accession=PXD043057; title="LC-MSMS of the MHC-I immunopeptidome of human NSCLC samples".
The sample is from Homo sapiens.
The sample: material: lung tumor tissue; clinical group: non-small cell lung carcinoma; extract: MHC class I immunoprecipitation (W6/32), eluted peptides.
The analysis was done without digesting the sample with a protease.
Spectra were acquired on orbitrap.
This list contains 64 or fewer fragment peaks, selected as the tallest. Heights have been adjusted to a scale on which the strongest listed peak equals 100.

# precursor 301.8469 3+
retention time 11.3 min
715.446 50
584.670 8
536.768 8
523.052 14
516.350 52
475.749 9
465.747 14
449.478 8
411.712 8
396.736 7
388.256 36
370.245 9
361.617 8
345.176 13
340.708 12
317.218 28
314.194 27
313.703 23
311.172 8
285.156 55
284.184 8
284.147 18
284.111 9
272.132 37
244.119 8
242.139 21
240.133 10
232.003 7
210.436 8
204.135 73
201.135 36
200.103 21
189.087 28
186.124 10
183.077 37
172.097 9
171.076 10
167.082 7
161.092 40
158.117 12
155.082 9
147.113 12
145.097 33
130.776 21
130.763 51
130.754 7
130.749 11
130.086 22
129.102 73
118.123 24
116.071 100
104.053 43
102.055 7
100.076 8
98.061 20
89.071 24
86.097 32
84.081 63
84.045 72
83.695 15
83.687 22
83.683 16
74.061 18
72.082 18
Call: STAQKAIGK
How sure: high
PTMs: none
Formula: C38H70N12O13
Calculated mass: 902.5185 Da
Intensity explained: 47%
Bonds covered: 6 of 8
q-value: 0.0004
Source protein: Dihydropyrimidinase-related protein 3 (DPYSL3, Q14195)
Species: Homo sapiens
Observed mass: 902.519 Da
Order taken from the database: S1-T2, A3-Q4
Peaks accounted for:
715.446 50 y7
584.670 8 none
536.768 8 none
523.052 14 none
516.350 52 y5
475.749 9 none
465.747 14 none
449.478 8 none
411.712 8 none
396.736 7 none
388.256 36 y4
370.245 9 y4-H2O
361.617 8 none
345.176 13 none
340.708 12 none
317.218 28 y3
314.194 27 y6-NH3²⁺
313.703 23 none
311.172 8 none
285.156 55 b6-H2O²⁺
284.184 8 none
284.147 18 none
284.111 9 none
272.132 37 none
244.119 8 none
242.139 21 none
240.133 10 none
232.003 7 none
210.436 8 none
204.135 73 y2
201.135 36 none
200.103 21 none
189.087 28 b2
186.124 10 y2-H2O
183.077 37 none
172.097 9 none
171.076 10 b2-H2O
167.082 7 none
161.092 40 a2
158.117 12 none
155.082 9 none
147.113 12 y1
145.097 33 none
130.776 21 none
130.763 51 none
130.754 7 none
130.749 11 none
130.086 22 y1-NH3
129.102 73 y1-H2O
118.123 24 none
116.071 100 none
104.053 43 none
102.055 7 none
100.076 8 none
98.061 20 none
89.071 24 none
86.097 32 immonium L/I
84.081 63 immonium K-NH3
84.045 72 immonium Q-NH3
83.695 15 none
83.687 22 none
83.683 16 none
74.061 18 y1²⁺
72.082 18 none